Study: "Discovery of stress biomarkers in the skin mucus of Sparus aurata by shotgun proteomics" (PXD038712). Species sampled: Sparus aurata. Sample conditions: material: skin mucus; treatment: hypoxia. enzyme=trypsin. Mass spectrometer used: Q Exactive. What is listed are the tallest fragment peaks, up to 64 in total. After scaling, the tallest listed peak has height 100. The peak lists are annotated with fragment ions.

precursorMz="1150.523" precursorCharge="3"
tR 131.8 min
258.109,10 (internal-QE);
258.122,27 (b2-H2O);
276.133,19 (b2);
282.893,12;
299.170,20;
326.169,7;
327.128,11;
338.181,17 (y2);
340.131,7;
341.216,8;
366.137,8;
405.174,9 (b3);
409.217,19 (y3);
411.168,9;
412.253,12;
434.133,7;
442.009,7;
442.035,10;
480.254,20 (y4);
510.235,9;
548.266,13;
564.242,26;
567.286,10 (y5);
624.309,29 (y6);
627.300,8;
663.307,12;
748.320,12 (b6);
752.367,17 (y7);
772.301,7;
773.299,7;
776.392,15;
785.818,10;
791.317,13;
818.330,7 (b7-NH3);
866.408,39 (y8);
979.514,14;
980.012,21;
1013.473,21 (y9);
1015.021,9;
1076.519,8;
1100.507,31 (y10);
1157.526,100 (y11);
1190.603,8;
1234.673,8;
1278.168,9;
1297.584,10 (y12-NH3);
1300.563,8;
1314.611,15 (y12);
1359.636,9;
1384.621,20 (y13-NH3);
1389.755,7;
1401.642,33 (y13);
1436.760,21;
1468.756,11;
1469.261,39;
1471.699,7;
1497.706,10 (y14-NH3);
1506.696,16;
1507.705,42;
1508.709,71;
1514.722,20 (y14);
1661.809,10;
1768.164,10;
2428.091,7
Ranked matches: {"FQETNQSLTEMDNSYFLSR(cit)GSFNQGSAAYR": "fairly confident"}
Mods: citrullination on R19; Formula: C148H217N41O53S; Intensity explained: 46%; Backbone bonds with an ion: 16 of 29; Source protein: Uncharacterized LOC115591284 (LOC115591284, A0A671UTC1); Position in protein: 847-876; Neutral mass: 3448.547 Da